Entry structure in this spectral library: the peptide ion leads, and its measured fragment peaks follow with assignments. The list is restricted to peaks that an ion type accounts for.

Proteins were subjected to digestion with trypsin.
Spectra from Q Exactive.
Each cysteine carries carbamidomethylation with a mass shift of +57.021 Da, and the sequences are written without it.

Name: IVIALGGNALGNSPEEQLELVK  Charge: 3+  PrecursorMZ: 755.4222
157.134	3	internal IA-CO
172.072	2	internal GN
185.129	7	internal IA
185.165	27	a2+
199.108	3	internal PE-CO
213.160	31	b2+
227.103	5	internal PE
229.094	4	internal GGN
242.151	2	internal QL
243.110	2	internal GNA
243.134	3	internal LE
246.181	5	y2+
258.108	1	internal EQ
284.197	8	internal VIA
298.213	7	internal IAL
300.130	7	internal GGNA
326.244	12	b3+
342.178	2	internal LGGN
353.183	2	internal EQL-H2O
356.145	6	internal PEE
356.219	2	internal LEL
359.265	6	y3+
369.286	4	a4+
371.194	3	internal EQL
397.281	18	b4+
470.301	2	y4-H2O+
482.371	1	a5+
484.206	7	internal PEEQ
488.309	9	y4+
500.236	3	internal EEQL
510.366	4	b5+
597.289	5	internal PEEQL
601.391	10	y5+
726.331	13	internal PEEQLE
729.452	8	y6+
738.453	5	b8+
792.464	2	b9-NH3+
809.488	17	b9+
858.493	19	y7+
969.522	3	y8-H2O+
987.537	12	y8+
1084.589	100	y9+
1153.610	2	y10-H2O+
1171.620	19	y10+
1268.641	4	y11-NH3+
1285.667	7	y11+
1324.677	3	y12-H2O+
1325.663	13	y12-NH3+
1342.687	30	y12+
1438.741	5	y13-NH3+
1455.758	7	y13+
How sure: 99%

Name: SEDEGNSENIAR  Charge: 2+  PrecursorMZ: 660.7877
102.055	4	immonium E
175.119	22	y1+
189.087	35	a2+
199.072	3	b2-H2O+
217.082	40	b2+
245.077	19	internal ED
246.157	21	y2+
332.109	21	b3+
473.281	9	y4+
602.325	9	y5+
689.359	37	y6+
803.403	25	y7+
843.400	11	y8-NH3+
860.424	100	y8+
989.469	27	y9+
1104.492	60	y10+
How sure: 99%